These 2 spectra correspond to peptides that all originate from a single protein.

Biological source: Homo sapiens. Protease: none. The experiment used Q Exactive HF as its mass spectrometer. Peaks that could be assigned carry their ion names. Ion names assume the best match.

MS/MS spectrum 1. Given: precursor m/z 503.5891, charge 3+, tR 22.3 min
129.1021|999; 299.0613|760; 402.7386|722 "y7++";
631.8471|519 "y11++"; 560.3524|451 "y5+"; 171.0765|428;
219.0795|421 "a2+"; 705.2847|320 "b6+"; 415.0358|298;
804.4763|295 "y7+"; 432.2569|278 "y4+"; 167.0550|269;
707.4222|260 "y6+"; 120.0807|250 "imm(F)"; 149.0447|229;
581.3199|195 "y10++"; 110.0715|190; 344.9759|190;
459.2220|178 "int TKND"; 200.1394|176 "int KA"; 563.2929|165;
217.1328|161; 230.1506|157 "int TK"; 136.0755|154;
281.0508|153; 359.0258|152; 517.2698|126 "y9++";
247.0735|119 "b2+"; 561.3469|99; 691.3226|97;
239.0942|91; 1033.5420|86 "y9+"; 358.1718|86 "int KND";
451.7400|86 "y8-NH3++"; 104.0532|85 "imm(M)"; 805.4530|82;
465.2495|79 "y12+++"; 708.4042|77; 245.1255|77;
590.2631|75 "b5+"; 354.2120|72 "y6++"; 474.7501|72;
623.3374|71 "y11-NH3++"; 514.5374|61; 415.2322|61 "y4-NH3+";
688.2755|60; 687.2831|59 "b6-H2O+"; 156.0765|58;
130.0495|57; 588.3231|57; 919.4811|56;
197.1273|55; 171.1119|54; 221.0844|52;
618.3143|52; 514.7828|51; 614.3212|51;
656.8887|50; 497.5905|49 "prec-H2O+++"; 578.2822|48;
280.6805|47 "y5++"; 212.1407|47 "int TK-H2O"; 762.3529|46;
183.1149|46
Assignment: DMTKNDPFKARVS
Posterior probability: 0.99

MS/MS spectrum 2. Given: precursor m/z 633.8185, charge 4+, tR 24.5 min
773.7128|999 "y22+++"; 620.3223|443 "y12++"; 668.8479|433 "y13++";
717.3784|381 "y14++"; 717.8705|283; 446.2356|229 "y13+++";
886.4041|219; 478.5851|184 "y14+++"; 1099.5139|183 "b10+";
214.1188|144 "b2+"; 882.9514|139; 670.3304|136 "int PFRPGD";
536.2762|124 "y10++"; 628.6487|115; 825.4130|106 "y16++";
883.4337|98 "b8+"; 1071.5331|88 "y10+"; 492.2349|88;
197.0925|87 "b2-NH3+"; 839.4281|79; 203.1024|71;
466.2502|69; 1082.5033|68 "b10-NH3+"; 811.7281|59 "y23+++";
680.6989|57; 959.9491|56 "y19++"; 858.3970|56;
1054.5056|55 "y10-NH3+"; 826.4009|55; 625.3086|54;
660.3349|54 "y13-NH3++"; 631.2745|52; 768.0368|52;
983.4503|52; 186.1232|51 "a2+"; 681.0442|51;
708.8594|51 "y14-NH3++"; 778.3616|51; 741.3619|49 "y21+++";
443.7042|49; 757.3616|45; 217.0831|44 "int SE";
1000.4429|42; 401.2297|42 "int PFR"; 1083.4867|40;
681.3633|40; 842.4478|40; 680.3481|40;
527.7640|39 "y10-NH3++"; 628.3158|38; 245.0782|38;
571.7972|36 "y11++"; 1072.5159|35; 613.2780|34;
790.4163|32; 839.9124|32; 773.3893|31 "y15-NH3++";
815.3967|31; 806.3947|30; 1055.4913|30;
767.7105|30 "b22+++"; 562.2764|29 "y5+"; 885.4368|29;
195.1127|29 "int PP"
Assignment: VNPFRPGDSEPPPAPGAQRAQMGR
Posterior probability: 0.99

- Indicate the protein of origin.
  Zyxin (ZYX, Q15942).

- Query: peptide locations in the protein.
  VNPFRPGDSEPPPAPGAQRAQMGR (36-59), DMTKNDPFKARVS (157-169).

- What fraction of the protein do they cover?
  37 of 572 amino acid residues (6%).